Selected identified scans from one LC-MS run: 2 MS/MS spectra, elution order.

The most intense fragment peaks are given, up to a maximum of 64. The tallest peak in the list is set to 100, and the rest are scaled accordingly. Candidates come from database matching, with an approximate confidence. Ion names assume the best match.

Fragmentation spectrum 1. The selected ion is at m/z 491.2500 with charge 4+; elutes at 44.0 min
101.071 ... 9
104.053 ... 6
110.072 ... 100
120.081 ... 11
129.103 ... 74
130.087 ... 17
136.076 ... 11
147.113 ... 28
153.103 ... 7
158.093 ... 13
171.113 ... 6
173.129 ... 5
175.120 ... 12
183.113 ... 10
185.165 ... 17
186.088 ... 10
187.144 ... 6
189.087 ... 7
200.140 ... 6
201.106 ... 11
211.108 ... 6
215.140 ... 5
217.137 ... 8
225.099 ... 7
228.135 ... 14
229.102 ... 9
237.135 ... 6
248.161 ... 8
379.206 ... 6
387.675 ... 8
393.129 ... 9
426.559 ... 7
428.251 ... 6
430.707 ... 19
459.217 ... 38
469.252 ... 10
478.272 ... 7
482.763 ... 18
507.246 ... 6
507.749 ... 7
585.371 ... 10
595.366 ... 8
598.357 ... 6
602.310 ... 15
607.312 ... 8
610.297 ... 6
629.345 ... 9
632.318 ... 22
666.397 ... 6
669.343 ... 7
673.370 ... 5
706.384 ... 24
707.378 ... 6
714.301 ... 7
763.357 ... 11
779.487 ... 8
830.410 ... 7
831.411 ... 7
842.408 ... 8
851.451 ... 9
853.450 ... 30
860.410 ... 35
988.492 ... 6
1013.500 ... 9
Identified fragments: y1 +K (147.113) | y5 (469.252) | y6 +Y (632.318) | y7 +M (763.357) | y8 +P (860.410) | y8++ (430.707) | y12++ (669.343) | b2 +IN (228.135) | b9++ (482.763) | y1-H2O (129.103) | y1-NH3 (130.087) | b2-NH3 (211.108) | b16-H2O++ (830.410) | a2 (200.140) | internal GAG (186.088) | Q immonium (101.071) | M immonium (104.053) | H immonium (110.072) | Y immonium (136.076)
Hits:
1) INATSHVIQHPMYGAGHK selected as M+1 (0.90)
Bond coverage: 8 of 17; Species: Homo sapiens

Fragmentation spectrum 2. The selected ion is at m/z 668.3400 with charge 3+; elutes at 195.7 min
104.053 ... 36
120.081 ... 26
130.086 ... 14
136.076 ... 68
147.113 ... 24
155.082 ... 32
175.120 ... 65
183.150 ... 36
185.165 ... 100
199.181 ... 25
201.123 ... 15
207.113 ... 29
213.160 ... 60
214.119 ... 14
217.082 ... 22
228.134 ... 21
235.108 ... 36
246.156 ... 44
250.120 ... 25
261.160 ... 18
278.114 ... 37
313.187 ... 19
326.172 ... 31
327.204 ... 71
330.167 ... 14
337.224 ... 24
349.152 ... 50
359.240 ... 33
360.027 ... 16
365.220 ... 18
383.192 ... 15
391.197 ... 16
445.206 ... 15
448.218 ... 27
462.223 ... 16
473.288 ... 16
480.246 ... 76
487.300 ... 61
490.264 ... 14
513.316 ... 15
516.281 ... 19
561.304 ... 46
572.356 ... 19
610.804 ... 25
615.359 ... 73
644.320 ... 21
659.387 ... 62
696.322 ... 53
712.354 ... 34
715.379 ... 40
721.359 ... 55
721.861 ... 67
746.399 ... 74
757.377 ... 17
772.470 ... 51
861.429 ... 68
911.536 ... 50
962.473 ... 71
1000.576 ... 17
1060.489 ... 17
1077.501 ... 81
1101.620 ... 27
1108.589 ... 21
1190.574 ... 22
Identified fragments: y1 +R (175.120) | y2 +A (246.156) | y3 +L (359.240) | y4 +Q (487.300) | y5 +Q (615.359) | y6 +M (746.399) | y7 +D (861.429) | y8 +T (962.473) | y9 +D (1077.501) | y11++ +PL (644.320) | y13++ +PG (721.359) | b2 +VL (213.160) | b3 +N (327.204) | b4 +Y (490.264) | b5 +A (561.304) | b7 +PG (715.379) | y13-H2O++ (712.354) | a2 (185.165) | internal PG (155.082) | internal YA-CO (207.113) | internal DT (217.082) | internal LN (228.134) | internal YA (235.108) | internal NY-CO (250.120) | internal NY (278.114) | internal QLA (313.187) | internal PLD (326.172) | internal LDT (330.167) | internal NYA (349.152) | internal PGPL (365.220) | internal GPLD (383.192) | internal LNY (391.197) | internal PGPLD (480.246) | M immonium (104.053) | Y immonium (136.076) | y13++ isotope (721.861)
Hits:
1) VLNYAPGPLDTDMQQLAR selected as M+1 (0.90)
Bond coverage: 14 of 17; Species: Homo sapiens

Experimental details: The material is from Homo sapiens. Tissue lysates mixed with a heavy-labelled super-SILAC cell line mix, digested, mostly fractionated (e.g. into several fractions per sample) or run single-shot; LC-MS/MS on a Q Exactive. Conditions of this sample: material: cell line. Digestion: trypsin. The method of fragmentation was HCD.